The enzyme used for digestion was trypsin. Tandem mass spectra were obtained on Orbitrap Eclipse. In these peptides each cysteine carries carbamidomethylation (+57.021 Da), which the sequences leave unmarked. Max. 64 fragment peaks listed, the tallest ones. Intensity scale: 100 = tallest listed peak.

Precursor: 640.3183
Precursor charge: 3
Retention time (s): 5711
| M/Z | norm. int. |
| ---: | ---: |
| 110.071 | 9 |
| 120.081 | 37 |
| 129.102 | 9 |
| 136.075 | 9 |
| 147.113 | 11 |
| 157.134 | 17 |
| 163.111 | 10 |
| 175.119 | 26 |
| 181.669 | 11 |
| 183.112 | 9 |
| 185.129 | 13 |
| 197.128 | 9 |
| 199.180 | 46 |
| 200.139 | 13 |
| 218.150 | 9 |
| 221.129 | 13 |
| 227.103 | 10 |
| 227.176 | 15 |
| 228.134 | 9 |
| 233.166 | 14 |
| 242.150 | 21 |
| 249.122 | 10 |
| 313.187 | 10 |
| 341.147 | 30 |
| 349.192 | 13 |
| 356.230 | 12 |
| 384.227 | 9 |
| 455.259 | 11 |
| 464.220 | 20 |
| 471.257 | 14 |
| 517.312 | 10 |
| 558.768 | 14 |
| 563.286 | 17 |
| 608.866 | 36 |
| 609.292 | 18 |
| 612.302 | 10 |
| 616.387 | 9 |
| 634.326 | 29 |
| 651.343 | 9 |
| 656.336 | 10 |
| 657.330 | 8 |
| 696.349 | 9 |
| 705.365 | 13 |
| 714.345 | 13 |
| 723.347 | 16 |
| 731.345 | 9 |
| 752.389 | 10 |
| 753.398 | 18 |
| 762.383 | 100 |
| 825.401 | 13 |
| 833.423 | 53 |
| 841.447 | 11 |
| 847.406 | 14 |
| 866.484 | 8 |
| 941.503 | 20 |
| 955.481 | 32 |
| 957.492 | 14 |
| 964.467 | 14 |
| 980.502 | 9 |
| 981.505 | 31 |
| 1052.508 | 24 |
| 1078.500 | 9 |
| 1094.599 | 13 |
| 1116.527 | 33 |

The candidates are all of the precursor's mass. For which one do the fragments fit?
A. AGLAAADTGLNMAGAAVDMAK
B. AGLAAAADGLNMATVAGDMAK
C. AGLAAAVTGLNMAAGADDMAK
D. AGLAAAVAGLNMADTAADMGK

Best fit: A
Matched b and y ions stand at 17 for A, 8 for B, 8 for C and 5 for D.

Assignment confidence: high, 99%
Interpreted peaks: 129.102 (y1-H2O), 147.113 (y1), 200.139 (y2-H2O), 218.150 (y2), 242.150 (b3), 313.187 (b4), 349.192 (y3), 356.230 (a5), 384.227 (b5), 455.259 (b6), 464.220 (y4), 563.286 (y5), 634.326 (y6), 705.365 (y7), 762.383 (y8), 833.423 (y9), 841.447 (b10), 955.481 (b11), 964.467 (y10), 1078.500 (y11)